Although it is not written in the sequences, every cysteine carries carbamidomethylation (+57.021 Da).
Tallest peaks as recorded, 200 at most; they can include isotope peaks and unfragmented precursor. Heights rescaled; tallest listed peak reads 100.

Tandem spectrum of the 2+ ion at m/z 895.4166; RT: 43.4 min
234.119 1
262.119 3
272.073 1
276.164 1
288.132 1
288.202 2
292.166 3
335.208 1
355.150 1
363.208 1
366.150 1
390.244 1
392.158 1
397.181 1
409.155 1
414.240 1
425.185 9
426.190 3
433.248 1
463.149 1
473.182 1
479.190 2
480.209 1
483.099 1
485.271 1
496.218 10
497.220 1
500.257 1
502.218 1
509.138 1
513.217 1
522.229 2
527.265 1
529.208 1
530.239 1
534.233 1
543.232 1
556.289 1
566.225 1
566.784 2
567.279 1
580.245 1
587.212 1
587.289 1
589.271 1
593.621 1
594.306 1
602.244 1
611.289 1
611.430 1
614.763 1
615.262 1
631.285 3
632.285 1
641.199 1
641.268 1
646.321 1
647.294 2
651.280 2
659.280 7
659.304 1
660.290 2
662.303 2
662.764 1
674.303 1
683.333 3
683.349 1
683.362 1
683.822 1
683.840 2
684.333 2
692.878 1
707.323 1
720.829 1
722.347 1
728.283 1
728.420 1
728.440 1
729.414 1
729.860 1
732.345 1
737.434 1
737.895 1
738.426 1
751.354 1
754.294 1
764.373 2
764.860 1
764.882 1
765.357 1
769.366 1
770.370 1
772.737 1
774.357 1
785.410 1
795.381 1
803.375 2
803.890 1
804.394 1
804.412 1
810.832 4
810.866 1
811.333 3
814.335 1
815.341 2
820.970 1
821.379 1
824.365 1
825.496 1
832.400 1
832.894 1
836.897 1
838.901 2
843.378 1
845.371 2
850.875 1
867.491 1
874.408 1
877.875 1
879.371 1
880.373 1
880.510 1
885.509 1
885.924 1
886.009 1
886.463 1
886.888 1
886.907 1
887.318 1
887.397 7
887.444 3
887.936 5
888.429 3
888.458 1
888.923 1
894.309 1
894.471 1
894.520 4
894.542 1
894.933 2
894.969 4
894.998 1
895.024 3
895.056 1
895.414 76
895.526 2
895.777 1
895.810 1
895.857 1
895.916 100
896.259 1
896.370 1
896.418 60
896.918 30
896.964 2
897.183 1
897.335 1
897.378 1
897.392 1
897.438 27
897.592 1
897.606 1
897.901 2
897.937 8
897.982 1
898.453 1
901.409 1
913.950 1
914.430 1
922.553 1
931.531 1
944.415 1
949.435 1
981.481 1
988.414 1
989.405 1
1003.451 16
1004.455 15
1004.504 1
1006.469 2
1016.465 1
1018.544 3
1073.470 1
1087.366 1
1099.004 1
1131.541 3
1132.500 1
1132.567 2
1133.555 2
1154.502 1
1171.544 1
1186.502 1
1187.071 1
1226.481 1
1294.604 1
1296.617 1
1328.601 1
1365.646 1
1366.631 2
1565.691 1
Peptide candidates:
1. NFYAYKPMENDELR - 0.90
PTMs: none
Calculated monoisotopic mass: 1788.8141 Da
Intensity explained: 28%
Bond coverage: 7 of 13
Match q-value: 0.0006
Order not fixed by the main ion series: N1-F2, P7-E9, N10-E12, L13-R14
Peak labels: 234.12 [a2], 262.12 [b2], 288.20 [y2], 397.18 [a3], 425.19 [b3], 426.19 [b3 iso1], 479.19 [b4-17], 496.22 [b4], 497.22 [b4 iso1], 587.21 [PMEND internal], 631.29 [a5], 632.29 [a5 iso1], 641.27 [b5-18], 646.32 [y5], 659.28 [b5], 660.29 [b5 iso1], 683.33 [y11(2+)], 764.86 [y12(2+)], 765.36 [y12(2+) iso1], 769.37 [b6-18], 886.91 [precursor-17(2+)], 895.41 [precursor(2+)], 1003.45 [y8], 1004.46 [y8 iso1], 1131.54 [y9], 1294.60 [y10], 1365.65 [y11]

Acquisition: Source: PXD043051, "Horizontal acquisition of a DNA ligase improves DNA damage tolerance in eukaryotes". Taxonomy: Adineta vaga. Experimental condition: material: whole animal soluble protein extract. enzyme=trypsin. The mass spectrometer used for acquisition was timsTOF Pro.